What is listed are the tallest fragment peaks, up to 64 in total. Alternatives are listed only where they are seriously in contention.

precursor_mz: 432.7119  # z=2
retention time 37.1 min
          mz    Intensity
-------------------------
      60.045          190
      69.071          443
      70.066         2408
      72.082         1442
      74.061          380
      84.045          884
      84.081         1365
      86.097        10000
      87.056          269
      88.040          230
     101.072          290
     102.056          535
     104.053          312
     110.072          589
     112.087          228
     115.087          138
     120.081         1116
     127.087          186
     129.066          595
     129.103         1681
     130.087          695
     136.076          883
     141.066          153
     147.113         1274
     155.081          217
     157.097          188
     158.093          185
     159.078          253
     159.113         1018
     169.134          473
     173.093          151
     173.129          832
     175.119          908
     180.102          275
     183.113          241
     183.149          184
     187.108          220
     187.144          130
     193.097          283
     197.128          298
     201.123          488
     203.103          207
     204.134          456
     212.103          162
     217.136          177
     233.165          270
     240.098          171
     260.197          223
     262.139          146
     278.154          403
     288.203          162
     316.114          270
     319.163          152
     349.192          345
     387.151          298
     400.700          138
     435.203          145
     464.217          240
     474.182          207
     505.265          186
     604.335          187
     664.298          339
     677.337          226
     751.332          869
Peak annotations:
- y1 +K, 147.113
- y2 +M, 278.154
- y3 +A, 349.192
- y4 +D, 464.217
- y6 +AE, 664.298
- y7 +S, 751.332
- b2 +IS, 201.123
- y1-H2O, 129.103
- y1-NH3, 130.087
- b2-H2O, 183.113
- a2, 173.129
- int SA-H2O, 141.066
- int SA, 159.078
- int AED, 316.114
- int AEDA, 387.151
- S immonium, 60.045
- E-H2O immonium, 84.045
- K-NH3 immonium, 84.081
- L/I immonium, 86.097
- D immonium, 88.040
- E immonium, 102.056
- M immonium, 104.053
Sequences that fit: {"ISAEDAMK": 0.99}
Modifications: none | Molecular formula: C35H61N9O14S | Calculated mass: 863.4059 Da | Error: +3.9 ppm | Intensity explained: 57% | Taxon: Homo sapiens | Measured neutral mass: 863.409 Da

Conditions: Material from Homo sapiens was analysed. Conditions of this sample: material: cell line; strain: COV318. Proteolysis: trypsin. The method of fragmentation was HCD.